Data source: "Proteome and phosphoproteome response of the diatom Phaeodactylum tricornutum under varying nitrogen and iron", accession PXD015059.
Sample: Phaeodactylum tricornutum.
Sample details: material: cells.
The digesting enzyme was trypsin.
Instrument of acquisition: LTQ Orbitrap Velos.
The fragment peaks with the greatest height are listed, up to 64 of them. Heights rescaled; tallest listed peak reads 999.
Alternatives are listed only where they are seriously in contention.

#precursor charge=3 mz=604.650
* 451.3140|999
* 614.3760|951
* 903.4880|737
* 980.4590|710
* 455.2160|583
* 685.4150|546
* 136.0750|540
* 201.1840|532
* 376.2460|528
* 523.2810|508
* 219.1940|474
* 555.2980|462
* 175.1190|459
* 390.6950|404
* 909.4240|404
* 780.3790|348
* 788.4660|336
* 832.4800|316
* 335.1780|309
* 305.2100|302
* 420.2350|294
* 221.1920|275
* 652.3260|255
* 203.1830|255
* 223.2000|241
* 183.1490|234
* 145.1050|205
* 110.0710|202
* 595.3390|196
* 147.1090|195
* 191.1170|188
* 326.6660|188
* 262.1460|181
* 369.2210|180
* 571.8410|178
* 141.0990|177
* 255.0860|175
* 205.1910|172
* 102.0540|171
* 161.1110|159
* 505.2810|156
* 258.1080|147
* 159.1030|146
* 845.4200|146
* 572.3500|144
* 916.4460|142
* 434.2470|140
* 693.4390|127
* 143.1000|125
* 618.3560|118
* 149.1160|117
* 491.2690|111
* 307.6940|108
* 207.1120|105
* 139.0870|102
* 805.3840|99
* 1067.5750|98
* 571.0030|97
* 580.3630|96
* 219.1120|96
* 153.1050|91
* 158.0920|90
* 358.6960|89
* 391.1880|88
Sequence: (+304.21)-AM(+15.99)EQEAFAYK(+304.21), 99%
Molecular formula: C67[13C]14H126N18[15N]2O24S; Intensity explained: 39%; Bond coverage: 9 of 9; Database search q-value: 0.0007; Measured neutral mass: 1810.928 Da
Peaks accounted for:
| m/z | ion |
|---|---|
| 102.0540 | imm. E |
| 136.0750 | imm. Y |
| 305.2100 | cleaved tag |
| 307.6940 | y2^2+ |
| 376.2460 | b1 |
| 451.3140 | y1 |
| 523.2810 | b2 |
| 614.3760 | y2 |
| 652.3260 | b3 |
| 685.4150 | y3 |
| 780.3790 | b4 |
| 832.4800 | y4 |
| 845.4200 | b5-CH4SO |
| 909.4240 | b5 |
| 980.4590 | b6 |